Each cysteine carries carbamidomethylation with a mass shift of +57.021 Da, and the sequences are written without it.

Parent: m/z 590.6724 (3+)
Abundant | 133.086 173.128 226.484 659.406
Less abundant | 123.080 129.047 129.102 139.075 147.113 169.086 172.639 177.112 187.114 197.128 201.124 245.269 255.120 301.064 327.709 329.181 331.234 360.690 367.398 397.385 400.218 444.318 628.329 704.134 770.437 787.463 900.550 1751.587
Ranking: {"TVQGLEIELQSQLALK": 0.99}
PTMs: none
Elemental formula: C78H136N20O26
Monoisotopic mass: 1768.9935 Da
Share of listed intensity explained: 49%
Backbone bonds with an ion: 9 of 15
Protein match: Keratin, type I cytoskeletal 10 (Krt10, Q6IFW6)
Neutral mass: 1768.995 Da
Stretches of unproven order: T1-V2, G4-E6, I7-E8, S11-Q12, A14-L15
Interpreted peaks: 147.113 [y1], 331.234 [y3], 444.318 [y4], 659.406 [y6], 787.463 [y7], 900.550 [y8], 201.124 [b2], 329.181 [b3], 628.329 [b6], 129.102 [y1-H2O], 770.437 [y7-NH3], 173.128 [a2], 400.218 [int SQLA]

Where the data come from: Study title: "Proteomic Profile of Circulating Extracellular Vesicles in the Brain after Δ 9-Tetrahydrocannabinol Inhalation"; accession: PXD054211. The sample comes from Rattus norvegicus. Recorded for this sample: strain: Wistar; material: cerebrospinal fluid extracellular vesicles; extract: size-exclusion EV isolation, RIPA lysis, tryptic digest. The enzyme used for digestion was trypsin. Instrument used: Q Exactive HF-X.